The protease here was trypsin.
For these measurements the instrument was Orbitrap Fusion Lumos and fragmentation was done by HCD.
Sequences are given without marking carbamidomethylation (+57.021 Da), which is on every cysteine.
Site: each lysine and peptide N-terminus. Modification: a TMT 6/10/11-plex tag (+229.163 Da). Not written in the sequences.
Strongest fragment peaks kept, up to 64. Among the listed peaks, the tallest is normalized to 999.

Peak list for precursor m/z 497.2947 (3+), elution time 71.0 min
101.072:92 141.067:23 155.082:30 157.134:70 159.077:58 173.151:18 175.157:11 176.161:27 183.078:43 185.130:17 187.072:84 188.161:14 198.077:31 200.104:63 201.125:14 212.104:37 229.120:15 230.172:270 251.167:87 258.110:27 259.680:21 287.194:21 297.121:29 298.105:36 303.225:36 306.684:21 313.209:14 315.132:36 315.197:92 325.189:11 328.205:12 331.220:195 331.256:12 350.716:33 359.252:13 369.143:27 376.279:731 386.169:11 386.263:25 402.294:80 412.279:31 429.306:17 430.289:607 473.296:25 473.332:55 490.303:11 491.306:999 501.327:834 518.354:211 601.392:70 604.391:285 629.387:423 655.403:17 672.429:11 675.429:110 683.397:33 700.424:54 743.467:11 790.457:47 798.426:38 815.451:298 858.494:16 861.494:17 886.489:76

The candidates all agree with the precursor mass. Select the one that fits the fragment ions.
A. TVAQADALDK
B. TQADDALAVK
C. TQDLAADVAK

Answer A: TVAQADALDK.

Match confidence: very high
Peak labels:
  376.279 y1
  491.306 y2
  604.391 y3
  675.429 y4
  790.457 y5
  861.494 y6
  331.220 b1
  430.289 b2
  501.327 b3
  629.387 b4
  700.424 b5
  815.451 b6
  886.489 b7
  359.252 y1-NH3
  473.296 y2-H2O
  412.279 b2-H2O
  683.397 b5-NH3
  798.426 b6-NH3
  303.225 a1
  402.294 a2
  473.332 a3
  601.392 a4
  672.429 a5
  858.494 a7
  157.134 AL-CO internal
  159.077 AD-CO internal
  185.130 AL internal
  187.072 AD internal
  200.104 AQ internal
  201.125 LD-CO internal
  229.120 LD internal
  258.110 ADA internal
  315.132 QAD internal
  386.169 AQAD internal
  101.072 imm(Q)
  230.172 whole tag